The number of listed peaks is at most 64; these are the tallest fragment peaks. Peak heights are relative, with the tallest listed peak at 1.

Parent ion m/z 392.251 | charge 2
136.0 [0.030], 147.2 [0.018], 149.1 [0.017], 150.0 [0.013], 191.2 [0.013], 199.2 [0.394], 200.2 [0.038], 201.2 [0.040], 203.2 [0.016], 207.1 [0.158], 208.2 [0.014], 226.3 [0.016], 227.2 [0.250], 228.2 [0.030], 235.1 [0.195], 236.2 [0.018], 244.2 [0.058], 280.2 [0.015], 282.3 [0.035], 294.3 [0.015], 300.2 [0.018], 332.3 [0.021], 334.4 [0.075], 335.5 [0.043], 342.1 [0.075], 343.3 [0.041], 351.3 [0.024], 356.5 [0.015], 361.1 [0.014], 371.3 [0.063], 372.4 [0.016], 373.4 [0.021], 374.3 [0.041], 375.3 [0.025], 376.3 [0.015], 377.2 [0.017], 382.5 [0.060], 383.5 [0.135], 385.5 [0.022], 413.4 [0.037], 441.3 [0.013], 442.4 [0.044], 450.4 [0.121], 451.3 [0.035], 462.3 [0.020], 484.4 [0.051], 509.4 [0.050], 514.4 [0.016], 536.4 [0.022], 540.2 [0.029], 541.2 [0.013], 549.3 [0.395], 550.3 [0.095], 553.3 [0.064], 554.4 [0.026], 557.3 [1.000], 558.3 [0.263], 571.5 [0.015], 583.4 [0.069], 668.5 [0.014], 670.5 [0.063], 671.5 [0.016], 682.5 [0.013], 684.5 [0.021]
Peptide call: LIDVVPK
Probability: 0.99
Could also be: none close
Monoisotopic mass: 782.4902 Da | Backbone bonds with an ion: 5 of 6 | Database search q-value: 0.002 | Neutral mass: 782.487 Da | Residues whose order the peaks leave open: P6-K7
Labelled peaks: a2 at 199.2; b2 at 227.2; y2 at 244.2; y3 at 343.3; prec-H2O(2+) at 383.5; y4 at 442.4; y5 at 557.3; y5+i at 558.3; y6 at 670.5; y6+i at 671.5

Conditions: The study's record names Bathymodiolus thermophilus and Bathymodiolus azoricus. Sample conditions: material: gill tissue. The protein sample was treated with trypsin for digestion. Fragment m/z values are accurate only to about 0.5.